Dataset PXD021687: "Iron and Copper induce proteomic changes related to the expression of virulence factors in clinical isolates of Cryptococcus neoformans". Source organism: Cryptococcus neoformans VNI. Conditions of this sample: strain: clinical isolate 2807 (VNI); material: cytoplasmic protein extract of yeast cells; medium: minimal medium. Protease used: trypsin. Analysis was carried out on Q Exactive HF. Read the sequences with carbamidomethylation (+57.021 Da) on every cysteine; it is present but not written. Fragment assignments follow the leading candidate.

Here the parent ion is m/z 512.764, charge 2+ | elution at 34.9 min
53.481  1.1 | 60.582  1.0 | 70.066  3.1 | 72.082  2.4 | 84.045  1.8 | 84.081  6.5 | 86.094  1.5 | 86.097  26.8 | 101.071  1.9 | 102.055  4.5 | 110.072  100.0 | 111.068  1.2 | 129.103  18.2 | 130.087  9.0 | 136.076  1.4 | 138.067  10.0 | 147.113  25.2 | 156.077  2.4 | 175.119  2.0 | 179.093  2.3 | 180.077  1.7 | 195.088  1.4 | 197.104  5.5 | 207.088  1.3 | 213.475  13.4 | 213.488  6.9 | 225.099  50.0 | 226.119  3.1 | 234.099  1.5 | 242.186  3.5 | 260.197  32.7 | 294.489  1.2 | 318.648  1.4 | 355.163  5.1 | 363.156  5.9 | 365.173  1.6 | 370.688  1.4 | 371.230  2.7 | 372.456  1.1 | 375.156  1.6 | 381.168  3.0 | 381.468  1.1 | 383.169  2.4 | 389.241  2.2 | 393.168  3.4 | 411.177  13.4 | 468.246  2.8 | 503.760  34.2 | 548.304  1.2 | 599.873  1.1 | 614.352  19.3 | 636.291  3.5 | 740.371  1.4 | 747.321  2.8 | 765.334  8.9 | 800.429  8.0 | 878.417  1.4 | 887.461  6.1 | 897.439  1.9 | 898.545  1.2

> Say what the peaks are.
147.113	y1
260.197	y2
389.241	y3
614.352	y5
800.429	y6
887.461	y7
225.099	b2
411.177	b3
636.291	b5
318.648	b5++
765.334	b6
383.169	b6++
878.417	b7
129.103	y1-H2O
130.087	y1-NH3
242.186	y2-H2O
371.230	y3-H2O
207.088	b2-H2O
393.168	b3-H2O
747.321	b6-H2O
197.104	a2
503.760	precursor-H2O++
226.119	int. PQ
355.163	int. PQE
468.246	int. PQEL
70.066	Imm-P
84.045	Imm-E-H2O
84.081	Imm-K-NH3
86.097	Imm-L/I
101.071	Imm-Q
102.055	Imm-E
110.072	Imm-H

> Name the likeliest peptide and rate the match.
HSWPQELK
Estimated confidence: 0.99